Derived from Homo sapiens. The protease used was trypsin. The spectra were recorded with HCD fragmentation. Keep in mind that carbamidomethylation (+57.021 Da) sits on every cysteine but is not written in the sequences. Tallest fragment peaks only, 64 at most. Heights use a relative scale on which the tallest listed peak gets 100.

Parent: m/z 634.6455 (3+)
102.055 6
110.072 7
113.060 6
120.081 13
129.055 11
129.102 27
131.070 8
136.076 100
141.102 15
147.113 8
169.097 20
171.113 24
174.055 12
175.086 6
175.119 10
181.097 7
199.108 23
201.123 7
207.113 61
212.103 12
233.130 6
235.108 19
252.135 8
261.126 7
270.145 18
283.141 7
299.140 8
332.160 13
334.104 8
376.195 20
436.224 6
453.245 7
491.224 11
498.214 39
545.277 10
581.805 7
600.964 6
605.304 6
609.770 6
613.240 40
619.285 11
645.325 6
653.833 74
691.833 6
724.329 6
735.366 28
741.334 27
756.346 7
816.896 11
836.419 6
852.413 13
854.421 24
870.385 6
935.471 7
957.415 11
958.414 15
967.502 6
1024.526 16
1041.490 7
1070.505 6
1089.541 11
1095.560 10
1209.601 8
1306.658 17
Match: TPAYYPNAGLIKN[Deamidated]YCR
Probability: 99%
Other candidates: none
Precursor mass error: +0.3 ppm
Intensity explained: 69%
Bonds covered: 14 of 15
Source protein: Apolipoprotein(a) (LPA, P08519)
Protein positions: 975-990
Neutral mass: 1900.915 Da
Explained peaks: imm Y 136.076, y11++ 653.833, int. AY-CO 207.113, y4 613.240, y3 498.214, y12++ 735.366, y5 741.334, a2 171.113, y6 854.421, b2 199.108, int. PA 169.097, int. AY 235.108, b3 270.145, y11 1306.658, y8 1024.526, int. PA-CO 141.102, int. PAY 332.160, y14++ 852.413, int. PN 212.103, y13++ 816.896, y1 175.119, y9 1095.560, b3-H2O 252.135, y10 1209.601, int. PNAGL 453.245, int. PNA 283.141, b2-H2O 181.097, y11-NH3++ 645.325, y7 967.502, y15+++ 600.964, y10++ 605.304